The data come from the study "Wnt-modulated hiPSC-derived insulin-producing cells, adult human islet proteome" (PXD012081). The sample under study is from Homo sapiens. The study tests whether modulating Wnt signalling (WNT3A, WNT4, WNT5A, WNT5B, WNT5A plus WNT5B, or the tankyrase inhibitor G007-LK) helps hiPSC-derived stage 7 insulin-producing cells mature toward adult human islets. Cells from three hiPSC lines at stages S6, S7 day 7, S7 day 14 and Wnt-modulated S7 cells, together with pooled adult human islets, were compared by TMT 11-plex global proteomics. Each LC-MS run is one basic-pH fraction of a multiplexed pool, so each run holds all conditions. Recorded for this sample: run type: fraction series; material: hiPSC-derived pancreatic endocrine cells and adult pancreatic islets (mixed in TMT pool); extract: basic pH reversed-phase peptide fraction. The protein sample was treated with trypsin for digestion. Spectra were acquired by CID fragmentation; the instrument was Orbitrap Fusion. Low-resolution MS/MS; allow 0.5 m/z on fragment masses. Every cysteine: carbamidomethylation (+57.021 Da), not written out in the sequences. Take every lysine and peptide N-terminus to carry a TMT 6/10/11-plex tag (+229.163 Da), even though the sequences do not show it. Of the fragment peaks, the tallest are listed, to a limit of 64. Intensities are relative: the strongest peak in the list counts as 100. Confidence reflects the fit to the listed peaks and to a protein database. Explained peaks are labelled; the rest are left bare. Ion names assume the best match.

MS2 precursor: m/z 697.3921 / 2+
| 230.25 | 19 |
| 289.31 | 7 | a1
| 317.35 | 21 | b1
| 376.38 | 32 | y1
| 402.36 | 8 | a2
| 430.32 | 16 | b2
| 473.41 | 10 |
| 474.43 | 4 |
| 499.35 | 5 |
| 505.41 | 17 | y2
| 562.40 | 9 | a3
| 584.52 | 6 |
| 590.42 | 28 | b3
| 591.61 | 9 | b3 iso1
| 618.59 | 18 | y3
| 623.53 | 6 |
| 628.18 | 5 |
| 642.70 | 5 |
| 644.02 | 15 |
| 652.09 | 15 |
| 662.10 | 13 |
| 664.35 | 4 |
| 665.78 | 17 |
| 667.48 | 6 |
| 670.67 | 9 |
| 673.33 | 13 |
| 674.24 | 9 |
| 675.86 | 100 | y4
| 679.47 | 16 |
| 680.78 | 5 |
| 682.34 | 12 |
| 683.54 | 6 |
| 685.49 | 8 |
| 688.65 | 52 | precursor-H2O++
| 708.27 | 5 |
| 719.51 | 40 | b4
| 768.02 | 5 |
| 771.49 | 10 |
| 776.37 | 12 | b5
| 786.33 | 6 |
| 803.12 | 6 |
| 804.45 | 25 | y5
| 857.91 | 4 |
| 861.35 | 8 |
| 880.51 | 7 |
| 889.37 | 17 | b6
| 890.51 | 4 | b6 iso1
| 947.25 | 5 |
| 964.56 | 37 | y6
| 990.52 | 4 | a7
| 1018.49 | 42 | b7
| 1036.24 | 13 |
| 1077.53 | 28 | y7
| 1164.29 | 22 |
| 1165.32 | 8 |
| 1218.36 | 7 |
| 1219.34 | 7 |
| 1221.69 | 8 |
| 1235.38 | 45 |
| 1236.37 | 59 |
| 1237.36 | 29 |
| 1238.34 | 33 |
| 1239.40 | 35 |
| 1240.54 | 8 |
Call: SLCEGLEK
Confidence in the match: 0.99
Not ruled out: none
Modified residues: only the fixed ones; Elemental formula: C54[13C]8H106N12[15N]2O19S; Theoretical neutral mass: 1392.7688 Da; Bond coverage: 7 of 7; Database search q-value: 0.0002; Protein match: Phosphatidylinositol N-acetylglucosaminyltransferase subunit A (PIGA, P37287); Location: 354-361; Protein's organism: Homo sapiens; Observed mass: 1392.770 Da; Stretches of unproven order: none